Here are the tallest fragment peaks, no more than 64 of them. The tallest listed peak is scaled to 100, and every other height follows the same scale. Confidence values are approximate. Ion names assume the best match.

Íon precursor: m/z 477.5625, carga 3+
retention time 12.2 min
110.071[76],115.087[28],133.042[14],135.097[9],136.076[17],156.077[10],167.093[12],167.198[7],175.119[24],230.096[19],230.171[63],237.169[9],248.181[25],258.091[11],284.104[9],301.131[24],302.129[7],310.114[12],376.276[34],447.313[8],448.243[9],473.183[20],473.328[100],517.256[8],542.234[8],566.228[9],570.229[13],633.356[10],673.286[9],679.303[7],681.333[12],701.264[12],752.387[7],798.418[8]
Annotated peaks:
- y1 +K[+229.1629], 376.276
- y2 +P, 473.328
- y2(2+), 237.169
- y3 +C[+57.0215], 633.356
- b2 +YH, 301.131
- b4 +GD, 473.183
- b5 +P, 570.229
- b6 +M, 701.264
- a5, 542.234
- PC[+57.0215]-CO internal, 230.096
- PC[+57.0215] internal, 258.091
- HGD internal, 310.114
- imm(H), 110.071
- imm(C(cam)), 133.042
- imm(Y), 136.076
- whole tag, 230.171
Best candidate: YHGDPMPC[+57.0215]PK[+229.1629] (99%)
Chemical formula: C60[13C]4H96N15[15N]O17S2; Calculated mass: 1429.6685 Da; Precursor mass error: -2.0 ppm; Share of listed intensity explained: 68%; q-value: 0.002; Protein match: Complement C1s subcomponent (C1S, P09871); Position in protein: 287-296; Precursor neutral mass: 1429.666 Da; Residues whose order the peaks leave open: Y1-H2, G3-D4

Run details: The sample was prepared from Homo sapiens. Cleavage enzyme: trypsin. Instrument used: Orbitrap Exploris 480. Fragmentation used: HCD.